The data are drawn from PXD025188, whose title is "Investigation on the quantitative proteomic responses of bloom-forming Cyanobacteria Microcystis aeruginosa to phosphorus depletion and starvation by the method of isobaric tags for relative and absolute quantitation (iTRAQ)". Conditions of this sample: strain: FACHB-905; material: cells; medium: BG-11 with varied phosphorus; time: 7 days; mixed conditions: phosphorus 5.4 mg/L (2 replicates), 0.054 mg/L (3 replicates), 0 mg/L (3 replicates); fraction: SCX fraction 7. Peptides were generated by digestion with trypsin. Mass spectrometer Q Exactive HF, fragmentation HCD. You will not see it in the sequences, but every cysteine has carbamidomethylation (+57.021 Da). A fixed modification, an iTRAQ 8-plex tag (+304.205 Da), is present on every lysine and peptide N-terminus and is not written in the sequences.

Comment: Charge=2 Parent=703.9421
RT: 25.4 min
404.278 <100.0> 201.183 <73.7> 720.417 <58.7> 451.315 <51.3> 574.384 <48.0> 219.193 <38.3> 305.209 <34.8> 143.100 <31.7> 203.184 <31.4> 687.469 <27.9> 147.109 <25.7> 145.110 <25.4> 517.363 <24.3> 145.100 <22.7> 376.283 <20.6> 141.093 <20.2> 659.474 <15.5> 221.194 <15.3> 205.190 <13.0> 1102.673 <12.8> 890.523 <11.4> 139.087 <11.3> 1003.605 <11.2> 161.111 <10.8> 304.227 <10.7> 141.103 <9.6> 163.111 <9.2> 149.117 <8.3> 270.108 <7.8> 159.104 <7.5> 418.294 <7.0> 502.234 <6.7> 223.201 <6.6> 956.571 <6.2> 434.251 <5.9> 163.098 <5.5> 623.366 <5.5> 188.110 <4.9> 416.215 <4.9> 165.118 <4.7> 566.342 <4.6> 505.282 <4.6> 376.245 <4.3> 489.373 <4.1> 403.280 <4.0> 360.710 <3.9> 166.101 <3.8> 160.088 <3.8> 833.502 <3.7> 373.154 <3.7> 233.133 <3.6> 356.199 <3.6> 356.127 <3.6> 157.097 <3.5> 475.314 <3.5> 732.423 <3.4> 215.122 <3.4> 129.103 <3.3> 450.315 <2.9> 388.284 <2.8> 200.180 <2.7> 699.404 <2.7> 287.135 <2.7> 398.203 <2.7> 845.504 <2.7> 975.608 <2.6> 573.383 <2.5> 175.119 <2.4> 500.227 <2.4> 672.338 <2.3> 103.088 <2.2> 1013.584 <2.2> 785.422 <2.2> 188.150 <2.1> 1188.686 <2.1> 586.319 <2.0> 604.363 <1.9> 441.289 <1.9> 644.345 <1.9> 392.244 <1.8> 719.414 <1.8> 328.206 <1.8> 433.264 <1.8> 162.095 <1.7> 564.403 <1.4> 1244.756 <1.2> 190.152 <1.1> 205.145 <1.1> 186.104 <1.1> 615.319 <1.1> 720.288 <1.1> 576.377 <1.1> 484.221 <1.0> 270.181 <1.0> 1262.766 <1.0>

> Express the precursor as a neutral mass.
With 1.00728 as the proton mass, (m/z − 1.00728) × 2 = 1405.870 Da.

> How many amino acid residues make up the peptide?
Its length is 8 residues.

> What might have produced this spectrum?
VIGLPGDK
Certainty: 99%

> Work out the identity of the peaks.
451.32: y1
566.34: y2
623.37: y3
720.42: y4
360.71: y4²⁺
833.50: y5
890.52: y6
1003.61: y7
404.28: b1
517.36: b2
574.38: b3
687.47: b4
956.57: b7
376.28: a1
489.37: a2
659.47: a4
270.11: internal PGD
305.21: tag ion

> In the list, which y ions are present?
y1, y2, y3, y4, y5, y6 and y7.

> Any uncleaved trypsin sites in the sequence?
Zero.

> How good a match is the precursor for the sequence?
The error is -4.1 ppm, given a calculated m/z of 703.9450.